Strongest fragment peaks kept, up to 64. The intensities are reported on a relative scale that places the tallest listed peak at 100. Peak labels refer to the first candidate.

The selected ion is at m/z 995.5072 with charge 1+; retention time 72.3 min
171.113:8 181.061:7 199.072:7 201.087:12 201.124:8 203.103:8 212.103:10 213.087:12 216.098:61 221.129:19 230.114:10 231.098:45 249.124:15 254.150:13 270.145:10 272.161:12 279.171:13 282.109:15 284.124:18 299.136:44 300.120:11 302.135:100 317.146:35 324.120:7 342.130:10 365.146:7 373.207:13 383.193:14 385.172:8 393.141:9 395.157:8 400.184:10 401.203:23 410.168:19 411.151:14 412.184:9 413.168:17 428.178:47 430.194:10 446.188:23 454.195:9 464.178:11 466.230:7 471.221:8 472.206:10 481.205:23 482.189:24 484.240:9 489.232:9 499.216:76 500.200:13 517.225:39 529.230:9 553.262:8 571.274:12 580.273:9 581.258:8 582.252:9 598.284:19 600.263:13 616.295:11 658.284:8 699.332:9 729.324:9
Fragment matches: y2 = 279.17 | b2 = 216.10 | b3 = 317.15 | b4 = 446.19 | b5 = 517.23 | b6 = 616.30 | b4-H2O = 428.18 | b5-H2O = 499.22 | b5-NH3 = 500.20 | b6-H2O = 598.28 | b7-H2O = 699.33 | a5 = 489.23 | int(AVT-H2O) = 254.15 | int(AVT) = 272.16 | int(TEA-H2O) = 284.12 | int(TEA) = 302.14 | int(TEAV) = 401.20 | int(QTEA) = 430.19
ID: SQTEAVTFL [99%]
Elemental formula: C44H70N10O16
Theoretical neutral mass: 994.4971 Da
Bond coverage: 6 of 8
Order not fixed by the main ion series: S1-Q2, F8-L9

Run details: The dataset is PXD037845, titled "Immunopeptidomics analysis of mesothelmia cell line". Taxonomy: Homo sapiens. There was no protease digestion in this experiment. The peptides were measured on Orbitrap Fusion.